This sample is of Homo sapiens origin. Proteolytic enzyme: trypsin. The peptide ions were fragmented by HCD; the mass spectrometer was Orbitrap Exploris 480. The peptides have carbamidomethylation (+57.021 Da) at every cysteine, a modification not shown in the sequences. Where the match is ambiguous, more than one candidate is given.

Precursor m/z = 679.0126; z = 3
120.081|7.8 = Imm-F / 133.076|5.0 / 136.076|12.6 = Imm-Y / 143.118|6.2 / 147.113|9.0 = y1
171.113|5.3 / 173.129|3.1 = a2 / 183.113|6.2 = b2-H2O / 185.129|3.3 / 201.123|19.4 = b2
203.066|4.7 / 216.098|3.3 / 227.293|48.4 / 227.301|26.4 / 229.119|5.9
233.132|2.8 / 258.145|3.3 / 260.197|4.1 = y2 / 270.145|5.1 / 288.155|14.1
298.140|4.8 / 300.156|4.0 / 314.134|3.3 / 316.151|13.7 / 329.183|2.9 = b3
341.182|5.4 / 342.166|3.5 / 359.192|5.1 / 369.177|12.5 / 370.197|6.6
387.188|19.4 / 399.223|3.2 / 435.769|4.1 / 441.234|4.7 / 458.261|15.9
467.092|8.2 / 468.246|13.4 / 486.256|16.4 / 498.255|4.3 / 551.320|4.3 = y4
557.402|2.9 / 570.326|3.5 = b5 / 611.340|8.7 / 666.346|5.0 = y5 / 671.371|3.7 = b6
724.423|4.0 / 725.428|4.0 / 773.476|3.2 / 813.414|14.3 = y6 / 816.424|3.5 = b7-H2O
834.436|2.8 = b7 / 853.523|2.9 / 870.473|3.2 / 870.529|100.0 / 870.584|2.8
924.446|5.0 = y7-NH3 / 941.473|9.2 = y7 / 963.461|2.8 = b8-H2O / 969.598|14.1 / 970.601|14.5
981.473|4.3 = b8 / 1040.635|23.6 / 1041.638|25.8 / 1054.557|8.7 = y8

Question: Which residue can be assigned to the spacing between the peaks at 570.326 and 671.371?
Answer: Observed difference: 101.045. Matching residue: threonine (T). Residue mass: 101.048.

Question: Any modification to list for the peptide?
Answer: Yes, it carries oxidation on M8.

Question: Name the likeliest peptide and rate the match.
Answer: LSQLQTYM[+15.9949]IQFDQYIK (firm, 99%)
Looks chimeric with: SDLAVPSELALLK (2+), giving b2 203.066, b3 316.151, b4 387.188, b5 486.256, y5 557.402, y7 773.476, y8 870.529, y9 969.598, y10 1040.635